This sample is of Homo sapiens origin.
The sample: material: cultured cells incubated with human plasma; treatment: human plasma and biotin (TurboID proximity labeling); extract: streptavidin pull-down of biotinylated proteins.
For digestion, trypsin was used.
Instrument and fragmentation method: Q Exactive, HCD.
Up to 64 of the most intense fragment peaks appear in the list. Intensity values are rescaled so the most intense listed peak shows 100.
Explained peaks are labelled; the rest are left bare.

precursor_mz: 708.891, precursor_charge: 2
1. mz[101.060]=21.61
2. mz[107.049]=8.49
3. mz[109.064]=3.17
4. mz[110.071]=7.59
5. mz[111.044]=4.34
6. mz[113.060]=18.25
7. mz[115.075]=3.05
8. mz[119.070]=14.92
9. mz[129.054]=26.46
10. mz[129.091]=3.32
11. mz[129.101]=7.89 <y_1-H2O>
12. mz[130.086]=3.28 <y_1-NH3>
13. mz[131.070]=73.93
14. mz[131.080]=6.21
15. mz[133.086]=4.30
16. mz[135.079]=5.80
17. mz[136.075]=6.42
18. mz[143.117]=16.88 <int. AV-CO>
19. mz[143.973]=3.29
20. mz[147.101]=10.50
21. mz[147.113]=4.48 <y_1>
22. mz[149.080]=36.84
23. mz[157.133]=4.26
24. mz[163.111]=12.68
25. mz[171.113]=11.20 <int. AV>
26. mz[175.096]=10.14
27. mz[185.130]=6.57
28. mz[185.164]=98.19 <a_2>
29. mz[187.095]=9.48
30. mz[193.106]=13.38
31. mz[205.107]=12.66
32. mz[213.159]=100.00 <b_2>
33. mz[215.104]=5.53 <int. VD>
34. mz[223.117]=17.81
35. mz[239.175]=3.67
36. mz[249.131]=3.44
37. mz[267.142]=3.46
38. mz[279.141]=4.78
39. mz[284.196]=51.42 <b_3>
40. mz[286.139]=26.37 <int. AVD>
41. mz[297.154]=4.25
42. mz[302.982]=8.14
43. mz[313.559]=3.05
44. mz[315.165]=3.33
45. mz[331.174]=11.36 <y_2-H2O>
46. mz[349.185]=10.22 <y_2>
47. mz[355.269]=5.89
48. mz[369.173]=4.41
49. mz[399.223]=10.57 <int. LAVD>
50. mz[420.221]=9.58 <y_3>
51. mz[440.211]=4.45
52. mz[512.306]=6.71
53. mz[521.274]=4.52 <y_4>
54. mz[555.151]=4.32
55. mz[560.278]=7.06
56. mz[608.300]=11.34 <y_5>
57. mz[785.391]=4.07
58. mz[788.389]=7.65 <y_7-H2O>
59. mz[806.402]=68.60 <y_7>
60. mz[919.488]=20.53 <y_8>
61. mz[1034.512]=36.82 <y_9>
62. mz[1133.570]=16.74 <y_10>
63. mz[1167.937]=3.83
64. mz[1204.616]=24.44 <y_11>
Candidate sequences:
#1 VLAVDLPTSTAW[Oxidation]K, fairly high
Mods: oxidation on W12; From protein: Stabilin-2 (STAB2, Q8WWQ8); Residues: 1821-1833; Organism: Homo sapiens; Neutral mass: 1415.767 Da; Stretches of unproven order: V1-L2, P7-T8